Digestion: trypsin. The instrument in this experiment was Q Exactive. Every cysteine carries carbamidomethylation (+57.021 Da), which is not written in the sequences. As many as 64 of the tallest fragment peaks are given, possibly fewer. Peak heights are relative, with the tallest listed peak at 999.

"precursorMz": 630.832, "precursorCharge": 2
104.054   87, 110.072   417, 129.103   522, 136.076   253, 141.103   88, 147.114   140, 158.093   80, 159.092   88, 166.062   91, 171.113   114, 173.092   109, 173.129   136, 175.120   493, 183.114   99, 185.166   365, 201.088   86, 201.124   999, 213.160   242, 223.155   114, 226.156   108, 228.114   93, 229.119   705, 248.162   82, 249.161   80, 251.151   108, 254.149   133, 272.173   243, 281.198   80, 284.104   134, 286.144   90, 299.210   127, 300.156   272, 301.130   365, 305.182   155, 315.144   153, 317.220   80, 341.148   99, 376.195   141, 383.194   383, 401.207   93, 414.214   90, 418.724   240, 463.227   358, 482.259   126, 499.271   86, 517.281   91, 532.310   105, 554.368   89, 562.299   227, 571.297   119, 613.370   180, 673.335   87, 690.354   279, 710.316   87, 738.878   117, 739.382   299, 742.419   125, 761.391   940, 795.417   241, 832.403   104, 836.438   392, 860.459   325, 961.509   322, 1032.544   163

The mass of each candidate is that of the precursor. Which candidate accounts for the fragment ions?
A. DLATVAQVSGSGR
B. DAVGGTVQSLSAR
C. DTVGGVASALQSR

DLATVAQVSGSGR, candidate A. Count of matched b and y ions: 12 for A, 2 for B and 1 for C.

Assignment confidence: secure
Fragment assignments: 158.093 is y1-NH3; 171.113 is VA internal; 173.092 is AT internal; 175.120 is y1; 201.124 is a2; 229.119 is b2; 300.156 is b3; 376.195 is y4; 383.194 is b4-H2O; 401.207 is b4; 463.227 is y5; 482.259 is b5-H2O; 562.299 is y6; 690.354 is y7; 761.391 is y8; 860.459 is y9; 961.509 is y10; 1032.544 is y11